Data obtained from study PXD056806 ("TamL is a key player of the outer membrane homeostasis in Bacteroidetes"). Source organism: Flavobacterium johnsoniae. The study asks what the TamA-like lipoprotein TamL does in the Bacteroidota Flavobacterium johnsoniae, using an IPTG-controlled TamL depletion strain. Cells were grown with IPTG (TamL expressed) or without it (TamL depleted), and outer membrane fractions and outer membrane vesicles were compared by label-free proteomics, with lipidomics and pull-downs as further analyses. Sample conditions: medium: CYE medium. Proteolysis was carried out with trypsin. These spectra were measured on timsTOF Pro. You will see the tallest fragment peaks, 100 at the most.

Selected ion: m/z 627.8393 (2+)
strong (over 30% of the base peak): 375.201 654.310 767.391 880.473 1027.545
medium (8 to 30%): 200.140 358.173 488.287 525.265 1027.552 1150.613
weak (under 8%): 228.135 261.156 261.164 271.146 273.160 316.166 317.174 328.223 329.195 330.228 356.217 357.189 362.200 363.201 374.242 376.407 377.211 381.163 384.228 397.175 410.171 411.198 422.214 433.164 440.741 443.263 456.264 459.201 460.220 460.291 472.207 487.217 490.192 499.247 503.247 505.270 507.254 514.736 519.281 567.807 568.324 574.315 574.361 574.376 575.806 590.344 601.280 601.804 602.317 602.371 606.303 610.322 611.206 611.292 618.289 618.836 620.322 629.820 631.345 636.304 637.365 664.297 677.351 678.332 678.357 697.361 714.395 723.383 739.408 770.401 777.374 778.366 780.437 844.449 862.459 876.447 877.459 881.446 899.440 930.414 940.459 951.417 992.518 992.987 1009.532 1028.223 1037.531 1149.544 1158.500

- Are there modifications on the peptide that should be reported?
  No modification to report.

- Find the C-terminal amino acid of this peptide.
  K, that is, lysine.

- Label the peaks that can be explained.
  261.16 [y3], 362.20 [y4], 525.27 [y5], 654.31 [y6], 767.39 [y7], 880.47 [y8], 440.74 [y8^2], 1027.55 [y9], 228.14 [b2], 375.20 [b3], 488.29 [b4], 507.25 [y5-H2O], 636.30 [y6-H2O], 862.46 [y8-H2O], 1009.53 [y9-H2O], 505.27 [y9-H2O^2], 357.19 [b3-H2O], 358.17 [b3-NH3], 876.45 [b7-NH3], 200.14 [a2], 460.29 [a4], 618.84 [parent-H2O^2], 356.22 [int(LLE)], 374.24 [int(LFL)], 519.28 [int(LLEY)]

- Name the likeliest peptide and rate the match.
  NLFLLEYTGGK
ID confidence: 0.99

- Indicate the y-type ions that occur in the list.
  y3, y4, y5, y6, y7, y8 and y9.

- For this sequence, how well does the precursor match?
  By calculation the m/z is 627.8401, which means an error of -1.2 ppm.